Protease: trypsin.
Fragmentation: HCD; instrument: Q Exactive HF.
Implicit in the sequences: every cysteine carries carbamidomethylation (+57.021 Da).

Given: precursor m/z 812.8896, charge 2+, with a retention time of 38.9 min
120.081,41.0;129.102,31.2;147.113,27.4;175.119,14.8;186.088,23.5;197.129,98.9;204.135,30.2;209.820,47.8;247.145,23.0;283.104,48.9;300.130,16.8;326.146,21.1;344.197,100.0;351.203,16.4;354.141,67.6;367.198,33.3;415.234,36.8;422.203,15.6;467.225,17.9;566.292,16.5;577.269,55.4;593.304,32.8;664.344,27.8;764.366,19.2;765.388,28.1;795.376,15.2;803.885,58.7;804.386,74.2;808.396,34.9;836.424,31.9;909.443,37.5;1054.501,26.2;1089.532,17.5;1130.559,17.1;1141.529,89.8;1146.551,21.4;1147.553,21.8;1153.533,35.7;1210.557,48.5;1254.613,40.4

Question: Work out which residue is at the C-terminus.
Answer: Lysine, i.e. K.

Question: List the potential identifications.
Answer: QGNALSW[+31.9898]ATAGGQGFK (confidence 0.90)

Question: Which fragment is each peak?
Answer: 120.081 [imm(F)]; 129.102 [y1-H2O]; 147.113 [y1]; 186.088 [b2]; 283.104 [b3-NH3]; 300.130 [b3]; 351.203 [y3]; 354.141 [b4-NH3]; 467.225 [b5-NH3]; 593.304 [y6]; 664.344 [y7]; 765.388 [y8]; 803.885 [p-H2O 2+]; 804.386 [p-H2O 2+ isotope]; 836.424 [y9]; 1054.501 [y10]; 1141.529 [y11]; 1254.613 [y12]

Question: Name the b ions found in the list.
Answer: b2 and b3.

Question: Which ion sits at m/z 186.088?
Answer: The ion b2 gives the peak at m/z 186.088; it corresponds to the first 2 residues (QG), charge 1+.

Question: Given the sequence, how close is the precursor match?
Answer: Error in ppm: +0.3 (calculated m/z 812.8893).

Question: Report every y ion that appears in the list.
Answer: y1, y3, y6, y7, y8, y9, y10, y11 and y12.